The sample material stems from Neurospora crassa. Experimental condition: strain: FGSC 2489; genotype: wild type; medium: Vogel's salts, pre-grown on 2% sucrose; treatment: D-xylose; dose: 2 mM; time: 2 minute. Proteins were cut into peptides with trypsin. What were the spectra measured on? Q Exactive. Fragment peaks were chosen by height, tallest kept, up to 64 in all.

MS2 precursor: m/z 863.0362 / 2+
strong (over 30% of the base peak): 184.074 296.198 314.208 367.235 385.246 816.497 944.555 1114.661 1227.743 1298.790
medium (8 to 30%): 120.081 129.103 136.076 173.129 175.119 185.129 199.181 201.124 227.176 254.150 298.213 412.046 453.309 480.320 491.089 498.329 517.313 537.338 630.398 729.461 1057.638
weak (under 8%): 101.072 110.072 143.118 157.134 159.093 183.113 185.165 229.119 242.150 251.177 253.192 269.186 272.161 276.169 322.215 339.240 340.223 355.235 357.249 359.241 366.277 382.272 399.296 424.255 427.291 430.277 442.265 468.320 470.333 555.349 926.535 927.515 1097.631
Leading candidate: ISLLALGLQSVLSAAIR
Probability: 0.99
Calculated mass: 1724.0560 Da | Precursor mass error: +1.1 ppm | Source protein: Rhomboid family protein (NCU06839, V5IPC4) | Protein's organism: Neurospora crassa | Measured neutral mass: 1724.058 Da | Order not fixed by the main ion series: I1-S2, A15-I16
Marked peaks:
| m/z | ion |
|---|---|
| 101.072 | Q immonium |
| 157.134 | internal LA-CO |
| 173.129 | a2 |
| 175.119 | y1 |
| 183.113 | b2-H2O |
| 185.129 | internal LA |
| 199.181 | internal LL-CO |
| 201.124 | b2 |
| 227.176 | internal LL |
| 242.150 | internal LQ |
| 254.150 | internal LSA-H2O |
| 272.161 | internal LSA |
| 296.198 | b3-H2O |
| 298.213 | internal LLA |
| 314.208 | b3 |
| 355.235 | internal LALG |
| 359.241 | y3 |
| 385.246 | internal SLLA |
| 399.296 | a4 |
| 427.291 | b4 |
| 430.277 | y4 |
| 470.333 | a5 |
| 480.320 | b5-H2O |
| 498.329 | b5 |
| 517.313 | y5 |
| 630.398 | y6 |
| 729.461 | y7 |
| 816.497 | y8 |
| 926.535 | y9-H2O |
| 944.555 | y9 |
| 1057.638 | y10 |
| 1097.631 | y11-NH3 |
| 1114.661 | y11 |
| 1227.743 | y12 |
| 1298.790 | y13 |